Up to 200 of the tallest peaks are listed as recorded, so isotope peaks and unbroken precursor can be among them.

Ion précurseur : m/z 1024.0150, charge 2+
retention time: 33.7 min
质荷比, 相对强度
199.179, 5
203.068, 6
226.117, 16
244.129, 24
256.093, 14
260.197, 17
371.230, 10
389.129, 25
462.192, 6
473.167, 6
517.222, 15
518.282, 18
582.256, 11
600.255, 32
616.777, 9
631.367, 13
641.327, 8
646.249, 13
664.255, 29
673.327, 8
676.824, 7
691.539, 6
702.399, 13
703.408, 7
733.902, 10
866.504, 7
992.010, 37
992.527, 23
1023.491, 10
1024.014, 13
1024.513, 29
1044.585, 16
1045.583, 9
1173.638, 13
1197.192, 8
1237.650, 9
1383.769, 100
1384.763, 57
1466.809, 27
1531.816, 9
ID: DSADKM(ox)PLETQLAIEEIK [70%]; or DSADKM(ox)PLETQLALEEIK [30%]
Leucine and isoleucine cannot be told apart here.
Identified fragments for the first candidate: y2 at 260.197, y4 at 518.282, y5 at 631.367, y6 at 702.399, y9 at 1044.585, y10 at 1173.638, y12 at 1383.769, b2 at 203.068, b4 at 389.129, b5 at 517.222, b6 at 664.255, b11^2+ at 616.777, b12^2+ at 673.327, y3-H2O at 371.230, y13-CH4SO at 1466.809, b3-H2O at 256.093, b6-H2O at 646.249, p-CH4SO^2+ at 992.010, p^2+ at 1024.014, int(DK) at 244.129, y6 iso1 at 703.408, p^2+ iso1 at 1024.513, y9 iso1 at 1045.583, y12 iso1 at 1384.763

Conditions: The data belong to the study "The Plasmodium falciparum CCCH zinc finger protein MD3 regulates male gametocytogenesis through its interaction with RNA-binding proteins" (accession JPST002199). Conditions of this sample: organism: Plasmodium falciparum. The digest was prepared with trypsin. Fragmentation method: HCD.